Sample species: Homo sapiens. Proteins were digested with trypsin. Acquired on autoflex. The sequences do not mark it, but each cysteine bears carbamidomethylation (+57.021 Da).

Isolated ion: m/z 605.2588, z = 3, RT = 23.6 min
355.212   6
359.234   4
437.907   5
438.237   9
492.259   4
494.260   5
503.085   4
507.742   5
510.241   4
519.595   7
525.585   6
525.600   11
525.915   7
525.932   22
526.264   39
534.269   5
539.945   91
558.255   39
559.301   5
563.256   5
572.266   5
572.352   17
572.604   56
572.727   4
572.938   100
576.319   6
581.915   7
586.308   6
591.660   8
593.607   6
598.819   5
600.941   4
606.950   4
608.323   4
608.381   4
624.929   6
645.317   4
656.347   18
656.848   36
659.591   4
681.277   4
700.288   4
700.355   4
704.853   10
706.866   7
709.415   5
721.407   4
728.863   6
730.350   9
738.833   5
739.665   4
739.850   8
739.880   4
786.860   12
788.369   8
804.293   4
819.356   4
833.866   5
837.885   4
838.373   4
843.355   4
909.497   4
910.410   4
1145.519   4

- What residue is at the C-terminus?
  Arginine (R)

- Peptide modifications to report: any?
  Yes. Mods: phosphorylation on S2 and phosphorylation on S4.

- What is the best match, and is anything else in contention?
  AS(ph)PS(ph)PPAHAEHGGVLAR (firm)

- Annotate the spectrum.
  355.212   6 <y7^2>
359.234   4 <y3>
437.907   5 <?>
438.237   9 <?>
492.259   4 <?>
494.260   5 <?>
503.085   4 <b4>
507.742   5 <?>
510.241   4 <?>
519.595   7 <?>
525.585   6 <?>
525.600   11 <?>
525.915   7 <?>
525.932   22 <?>
526.264   39 <?>
534.269   5 <?>
539.945   91 <?>
558.255   39 <?>
559.301   5 <y11^2>
563.256   5 <?>
572.266   5 <?>
572.352   17 <y6>
572.604   56 <parent-H3PO4^3>
572.727   4 <b11-H3PO4^2>
572.938   100 <parent-H3PO4^3+i>
576.319   6 <?>
581.915   7 <?>
586.308   6 <?>
591.660   8 <?>
593.607   6 <?>
598.819   5 <y12-H2O^2>
600.941   4 <?>
606.950   4 <?>
608.323   4 <?>
608.381   4 <?>
624.929   6 <?>
645.317   4 <?>
656.347   18 <y13^2>
656.848   36 <?>
659.591   4 <?>
681.277   4 <?>
700.288   4 <?>
700.355   4 <?>
704.853   10 <?>
706.866   7 <?>
709.415   5 <y7>
721.407   4 <?>
728.863   6 <?>
730.350   9 <?>
738.833   5 <?>
739.665   4 <?>
739.850   8 <y14^2>
739.880   4 <?>
786.860   12 <?>
788.369   8 <y15^2>
804.293   4 <?>
819.356   4 <?>
833.866   5 <?>
837.885   4 <?>
838.373   4 <?>
843.355   4 <?>
909.497   4 <y9>
910.410   4 <?>
1145.519   4 <?>

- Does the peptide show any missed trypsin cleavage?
  No missed sites.

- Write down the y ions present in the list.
  y3, y6, y7, y9, y11, y13, y14 and y15.